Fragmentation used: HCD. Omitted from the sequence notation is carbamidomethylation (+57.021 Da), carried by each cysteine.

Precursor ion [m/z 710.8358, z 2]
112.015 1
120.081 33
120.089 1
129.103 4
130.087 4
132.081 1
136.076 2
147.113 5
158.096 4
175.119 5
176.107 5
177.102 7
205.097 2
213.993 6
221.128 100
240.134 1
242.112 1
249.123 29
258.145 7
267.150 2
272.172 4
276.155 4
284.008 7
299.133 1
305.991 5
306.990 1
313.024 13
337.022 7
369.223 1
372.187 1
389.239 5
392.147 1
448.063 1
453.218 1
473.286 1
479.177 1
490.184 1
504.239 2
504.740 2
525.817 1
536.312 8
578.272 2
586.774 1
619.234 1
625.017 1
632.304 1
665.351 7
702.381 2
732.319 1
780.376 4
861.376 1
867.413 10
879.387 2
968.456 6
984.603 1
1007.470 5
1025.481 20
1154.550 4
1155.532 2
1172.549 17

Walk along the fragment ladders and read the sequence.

The precursor's neutral mass is 1419.657 Da, given m/z 710.8358 and charge 2+.

From the C-terminus, the y series, with water plus one proton (19.018) as its origin:
y1 147.113: +128.095 = K
y2 276.155: +129.042 = E
y3 389.239: +113.084 = L/I
y4 536.312: +147.073 = F
y5 665.351: +129.039 = E
y6 780.376: +115.025 = D
y7 867.413: +87.037 = S
y8 968.456: +101.043 = T
y9 1025.481: +57.025 = G
y10 1172.549: +147.068 = F
How far from the last y ion to MH+? 248.12 = perhaps F + T (order unknown)

b series, N-terminal end first, starting from the mass of a proton (1.007):
b2 249.123: +248.116 = perhaps F + T (order unknown)
b4 453.218: +204.095 = perhaps F + G (order unknown)

Partial sequence: <248.116>FGTSDEFLEK. L = Leu or Ile.

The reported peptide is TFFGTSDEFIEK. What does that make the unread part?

TF weighs 248.116, for the gap of 248.116.
Whole peptide: calculated 1419.656 Da, measured 1419.657.

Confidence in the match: 99%
Peak identities: immonium F 120.08; y1-H2O 129.10; y1-NH3 130.09; y1 147.11; int FG-CO 177.10; int FG 205.10; a2 221.13; b2 249.12; y2-H2O 258.15; y2 276.16; y3 389.24; int DEF 392.15; b4 453.22; int SDEF 479.18; y9-H2O++ 504.24; y9-H2O++ isotope 504.74; y4 536.31; y10++ 586.77; y5 665.35; y6 780.38; y7 867.41; y8 968.46; y9-H2O 1007.47; y9 1025.48; y10-NH3 1155.53; y10 1172.55